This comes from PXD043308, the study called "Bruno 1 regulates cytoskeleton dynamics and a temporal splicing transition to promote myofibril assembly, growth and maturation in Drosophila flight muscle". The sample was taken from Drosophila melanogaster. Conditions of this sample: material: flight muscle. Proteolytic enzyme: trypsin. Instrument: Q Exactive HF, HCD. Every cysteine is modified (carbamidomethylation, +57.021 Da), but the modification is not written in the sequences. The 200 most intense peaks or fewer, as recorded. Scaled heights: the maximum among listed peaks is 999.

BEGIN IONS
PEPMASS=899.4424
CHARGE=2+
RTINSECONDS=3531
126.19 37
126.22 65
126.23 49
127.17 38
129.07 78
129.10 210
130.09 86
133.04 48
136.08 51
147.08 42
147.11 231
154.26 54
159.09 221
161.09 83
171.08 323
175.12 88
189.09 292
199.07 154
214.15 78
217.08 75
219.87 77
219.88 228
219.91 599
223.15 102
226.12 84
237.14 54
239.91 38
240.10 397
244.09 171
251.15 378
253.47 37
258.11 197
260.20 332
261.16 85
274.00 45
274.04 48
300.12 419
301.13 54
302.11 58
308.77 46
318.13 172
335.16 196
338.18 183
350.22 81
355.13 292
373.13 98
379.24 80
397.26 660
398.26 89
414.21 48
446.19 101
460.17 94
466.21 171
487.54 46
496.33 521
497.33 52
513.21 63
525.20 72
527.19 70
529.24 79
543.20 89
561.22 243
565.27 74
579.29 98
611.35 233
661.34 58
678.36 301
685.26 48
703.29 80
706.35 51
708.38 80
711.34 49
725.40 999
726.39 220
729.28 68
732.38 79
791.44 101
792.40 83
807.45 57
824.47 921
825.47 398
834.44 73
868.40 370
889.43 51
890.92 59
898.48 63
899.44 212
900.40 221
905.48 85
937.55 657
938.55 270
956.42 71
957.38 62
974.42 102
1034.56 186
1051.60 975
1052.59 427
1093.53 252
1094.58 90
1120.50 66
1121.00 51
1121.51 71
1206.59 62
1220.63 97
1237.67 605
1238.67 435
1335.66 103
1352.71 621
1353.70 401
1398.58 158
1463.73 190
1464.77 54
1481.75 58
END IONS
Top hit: TSEQDWNLVNDVHLK
Posterior probability: 0.99
Monoisotopic mass: 1796.8693 Da; Error: +0.5 ppm; Species: Drosophila melanogaster; Measured neutral mass: 1796.870 Da; Order not fixed by the main ion series: T1-S2
Interpreted peaks: 147.11 = y1, 260.20 = y2, 397.26 = y3, 496.33 = y4, 611.35 = y5, 725.40 = y6, 824.47 = y7, 937.55 = y8, 1051.60 = y9, 1237.67 = y10, 1352.71 = y11, 189.09 = b2, 318.13 = b3, 446.19 = b4, 561.22 = b5, 974.42 = b8, 129.10 = y1-H2O, 130.09 = y1-NH3, 379.24 = y3-H2O, 708.38 = y6-NH3, 1034.56 = y9-NH3, 1335.66 = y11-NH3, 1463.73 = y12-NH3, 732.38 = y12-NH3^2, 171.08 = b2-H2O, 300.12 = b3-H2O, 543.20 = b5-H2O, 729.28 = b6-H2O, 956.42 = b8-H2O, 161.09 = a2, 890.92 = prec-NH3^2, 899.44 = prec^2, 199.07 = SE-H2O internal, 217.08 = SE internal, 223.15 = HL-CO internal, 237.14 = VH internal, 240.10 = EQ-H2O internal, 244.09 = QD internal, 251.15 = HL internal, 258.11 = EQ internal, 302.11 = DW internal, 350.22 = VHL internal, 355.13 = EQD-H2O internal, 373.13 = EQD internal, 460.17 = SEQD internal, 466.21 = NDVH internal, 529.24 = DWNL internal, 159.09 = imm. W, 301.13 = b3-H2O iso1, 398.26 = y3 iso1, 497.33 = y4 iso1, 726.39 = y6 iso1, 825.47 = y7 iso1, 938.55 = y8 iso1, 1052.59 = y9 iso1, 1238.67 = y10 iso1